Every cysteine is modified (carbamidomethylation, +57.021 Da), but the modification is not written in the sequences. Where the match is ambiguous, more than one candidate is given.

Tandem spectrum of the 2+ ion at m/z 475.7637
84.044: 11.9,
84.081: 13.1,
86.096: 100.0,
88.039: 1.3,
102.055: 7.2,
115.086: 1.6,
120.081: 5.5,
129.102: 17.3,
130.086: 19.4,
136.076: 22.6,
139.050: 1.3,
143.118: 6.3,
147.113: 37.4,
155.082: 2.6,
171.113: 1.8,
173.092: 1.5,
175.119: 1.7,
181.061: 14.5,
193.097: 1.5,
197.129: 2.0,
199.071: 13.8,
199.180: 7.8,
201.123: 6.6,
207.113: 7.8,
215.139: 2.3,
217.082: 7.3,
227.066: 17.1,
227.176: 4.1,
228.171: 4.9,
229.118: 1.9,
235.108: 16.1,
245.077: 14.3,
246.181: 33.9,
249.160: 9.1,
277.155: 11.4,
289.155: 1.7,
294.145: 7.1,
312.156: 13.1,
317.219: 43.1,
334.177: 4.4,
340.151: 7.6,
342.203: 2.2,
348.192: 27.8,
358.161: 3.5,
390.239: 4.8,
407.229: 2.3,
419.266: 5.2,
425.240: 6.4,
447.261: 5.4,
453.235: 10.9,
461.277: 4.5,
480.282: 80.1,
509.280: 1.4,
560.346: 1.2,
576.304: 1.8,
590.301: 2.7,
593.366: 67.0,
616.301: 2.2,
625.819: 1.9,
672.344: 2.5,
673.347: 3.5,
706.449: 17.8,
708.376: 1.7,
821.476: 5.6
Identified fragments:
147.11,y_1
246.18,y_2
317.22,y_3
480.28,y_4
593.37,y_5
706.45,y_6
821.48,y_7
245.08,b_2
358.16,b_3
129.10,y_1-H2O
130.09,y_1-NH3
228.17,y_2-H2O
227.07,b_2-H2O
340.15,b_3-H2O
453.24,b_4-H2O
616.30,b_5-H2O
102.06,a_1
217.08,a_2
143.12,int AV-CO
171.11,int AV
199.18,int IL-CO
201.12,int DI-CO
207.11,int YA-CO
227.18,int IL
229.12,int DI
235.11,int YA
249.16,int LY-CO
277.16,int LY
334.18,int YAV
342.20,int DIL
348.19,int LYA
390.24,int ILY
447.26,int LYAV
461.28,int ILYA
84.04,immonium E-H2O
84.08,immonium K-NH3
86.10,immonium L/I
88.04,immonium D
136.08,immonium Y
Proposed peptides:
#1 EDILYAVK	99%
Modified residues: none
Formula: C44H71N9O14
Intensity explained: 87%
Backbone bonds with an ion: 7 of 7
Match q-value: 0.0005

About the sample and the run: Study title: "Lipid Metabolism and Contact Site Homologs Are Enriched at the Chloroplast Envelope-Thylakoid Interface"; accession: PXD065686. The sample was prepared from Lathyrus oleraceus. Enzyme used for proteolysis: trypsin. MS instrument: Orbitrap Eclipse.